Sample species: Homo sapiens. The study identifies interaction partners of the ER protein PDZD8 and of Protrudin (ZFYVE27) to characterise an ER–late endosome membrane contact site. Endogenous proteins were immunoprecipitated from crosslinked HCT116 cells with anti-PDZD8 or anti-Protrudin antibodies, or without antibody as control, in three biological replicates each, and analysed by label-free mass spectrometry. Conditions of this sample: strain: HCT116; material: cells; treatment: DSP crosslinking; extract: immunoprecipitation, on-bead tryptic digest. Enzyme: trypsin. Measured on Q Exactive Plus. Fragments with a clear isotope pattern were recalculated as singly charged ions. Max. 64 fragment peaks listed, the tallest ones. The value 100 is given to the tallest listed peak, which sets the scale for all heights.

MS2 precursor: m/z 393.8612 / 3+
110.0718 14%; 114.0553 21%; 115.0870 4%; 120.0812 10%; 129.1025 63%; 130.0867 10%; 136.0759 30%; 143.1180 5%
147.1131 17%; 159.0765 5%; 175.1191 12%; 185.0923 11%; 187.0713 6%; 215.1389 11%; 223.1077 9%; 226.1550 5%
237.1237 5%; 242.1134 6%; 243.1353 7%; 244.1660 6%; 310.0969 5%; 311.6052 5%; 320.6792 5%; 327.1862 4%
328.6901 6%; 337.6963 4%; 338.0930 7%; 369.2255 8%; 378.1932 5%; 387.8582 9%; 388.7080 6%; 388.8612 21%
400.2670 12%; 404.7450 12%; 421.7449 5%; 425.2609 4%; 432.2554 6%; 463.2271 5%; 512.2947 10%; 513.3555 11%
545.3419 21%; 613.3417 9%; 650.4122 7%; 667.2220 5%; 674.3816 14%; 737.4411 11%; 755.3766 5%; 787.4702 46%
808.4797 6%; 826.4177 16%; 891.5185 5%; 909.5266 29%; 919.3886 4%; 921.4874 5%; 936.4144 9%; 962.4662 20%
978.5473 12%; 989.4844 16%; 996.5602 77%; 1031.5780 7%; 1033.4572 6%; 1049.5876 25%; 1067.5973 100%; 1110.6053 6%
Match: C(pyrocam)GHTNNLRPK
Confidence in the match: low
Precursor neutral mass: 1178.562 Da
Fragment matches:
110.0718 14% <H immonium>; 114.0553 21% <none>; 115.0870 4% <none>; 120.0812 10% <none>; 129.1025 63% <y1-H2O+>; 130.0867 10% <y1-NH3+>; 136.0759 30% <none>; 143.1180 5% <none>
147.1131 17% <y1+>; 159.0765 5% <none>; 175.1191 12% <none>; 185.0923 11% <none>; 187.0713 6% <none>; 215.1389 11% <none>; 223.1077 9% <none>; 226.1550 5% <y2-H2O+>
237.1237 5% <none>; 242.1134 6% <none>; 243.1353 7% <none>; 244.1660 6% <y2+>; 310.0969 5% <a3+>; 311.6052 5% <none>; 320.6792 5% <none>; 327.1862 4% <y8+++>
328.6901 6% <none>; 337.6963 4% <none>; 338.0930 7% <b3+>; 369.2255 8% <none>; 378.1932 5% <none>; 387.8582 9% <prec-H2O+++>; 388.7080 6% <none>; 388.8612 21% <none>
400.2670 12% <y3+>; 404.7450 12% <none>; 421.7449 5% <y7++>; 425.2609 4% <none>; 432.2554 6% <none>; 463.2271 5% <none>; 512.2947 10% <none>; 513.3555 11% <y4+>
545.3419 21% <none>; 613.3417 9% <none>; 650.4122 7% <none>; 667.2220 5% <b6+>; 674.3816 14% <none>; 737.4411 11% <none>; 755.3766 5% <none>; 787.4702 46% <none>
808.4797 6% <none>; 826.4177 16% <none>; 891.5185 5% <none>; 909.5266 29% <none>; 919.3886 4% <b8-NH3+>; 921.4874 5% <none>; 936.4144 9% <b8+>; 962.4662 20% <none>
978.5473 12% <none>; 989.4844 16% <none>; 996.5602 77% <none>; 1031.5780 7% <none>; 1033.4572 6% <b9+>; 1049.5876 25% <none>; 1067.5973 100% <none>; 1110.6053 6% <none>